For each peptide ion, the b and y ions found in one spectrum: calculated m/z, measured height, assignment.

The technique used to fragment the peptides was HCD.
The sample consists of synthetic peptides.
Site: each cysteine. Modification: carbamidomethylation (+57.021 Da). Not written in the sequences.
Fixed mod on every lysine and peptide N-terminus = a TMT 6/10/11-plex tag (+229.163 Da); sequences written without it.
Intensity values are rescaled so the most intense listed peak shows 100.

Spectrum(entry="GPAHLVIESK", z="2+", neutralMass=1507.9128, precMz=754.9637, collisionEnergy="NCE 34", peakList=[(287.192,28,"b1"),(376.276,16,"y1"),(384.244,4,"b2"),(402.755,2,"y5 2+"),(455.282,34,"b3"),(463.308,51,"y2"),(527.827,6,"y7 2+"),(563.345,1,"y8 2+"),(592.350,96,"y3"),(611.871,9,"y9 2+"),(705.434,98,"y4"),(804.503,100,"y5"),(917.587,62,"y6"),(1046.620,19,"b8"),(1054.646,18,"y7"),(1125.683,3,"y8"),(1133.652,4,"b9"),(1222.736,10,"y9")])

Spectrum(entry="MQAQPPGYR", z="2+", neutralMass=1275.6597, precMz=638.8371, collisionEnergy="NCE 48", peakList=[(175.119,84,"y1"),(338.182,9,"y2"),(361.211,67,"b1"),(395.204,4,"y3"),(489.269,100,"b2"),(492.257,15,"y4"),(560.306,58,"b3"),(589.309,42,"y5"),(688.365,30,"b4"),(717.368,3,"y6"),(788.405,6,"y7"),(916.464,4,"y8")])

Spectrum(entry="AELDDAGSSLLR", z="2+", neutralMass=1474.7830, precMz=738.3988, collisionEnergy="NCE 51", peakList=[(175.119,100,"y1"),(288.203,10,"y2"),(301.207,47,"b1"),(401.287,4,"y3"),(430.250,71,"b2"),(488.319,4,"y4"),(543.334,22,"b3"),(632.373,4,"y6"),(658.361,40,"b4"),(703.410,21,"y7"),(773.388,86,"b5"),(818.437,4,"y8"),(844.425,9,"b6"),(901.446,12,"b7")])

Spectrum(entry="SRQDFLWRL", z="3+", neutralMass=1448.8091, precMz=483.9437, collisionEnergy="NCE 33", peakList=[(237.155,13,"b2 2+"),(301.185,3,"b3 2+"),(358.698,100,"b4 2+"),(432.232,10,"b5 2+"),(473.303,3,"b2"),(474.282,26,"y3"),(488.774,23,"b6 2+"),(581.814,10,"b7 2+"),(587.366,16,"y4"),(734.435,32,"y5"),(849.462,3,"y6")])

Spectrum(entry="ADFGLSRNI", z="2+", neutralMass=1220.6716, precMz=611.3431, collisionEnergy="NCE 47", peakList=[(132.102,4,"y1"),(246.145,10,"y2"),(301.207,29,"b1"),(402.246,4,"y3"),(416.234,100,"b2"),(488.774,8,"b7 2+"),(489.278,8,"y4"),(545.796,1,"b8 2+"),(563.303,25,"b3"),(602.362,1,"y5"),(620.324,79,"b4"),(659.383,2,"y6"),(733.408,18,"b5"),(806.452,21,"y7"),(820.440,8,"b6"),(921.479,3,"y8")])

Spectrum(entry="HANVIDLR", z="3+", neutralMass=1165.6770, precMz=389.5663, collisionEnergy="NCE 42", peakList=[(175.119,38,"y1"),(184.118,23,"b1 2+"),(219.637,5,"b2 2+"),(276.658,21,"b3 2+"),(288.203,100,"y2"),(367.229,73,"b1"),(403.230,13,"y3"),(438.266,23,"b2"),(516.314,5,"y4"),(552.309,18,"b3"),(615.382,2,"y5")])

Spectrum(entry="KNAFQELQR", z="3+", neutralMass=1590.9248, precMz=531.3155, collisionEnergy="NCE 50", peakList=[(175.119,100,"y1"),(294.218,17,"b1 2+"),(303.178,15,"y2"),(351.239,44,"b2 2+"),(386.758,75,"b3 2+"),(416.262,30,"y3"),(460.292,43,"b4 2+"),(524.321,25,"b5 2+"),(588.843,5,"b6 2+"),(673.363,8,"y5"),(701.471,10,"b2"),(772.508,7,"b3"),(820.431,9,"y6"),(891.468,9,"y7"),(919.577,7,"b4"),(1005.511,6,"y8")])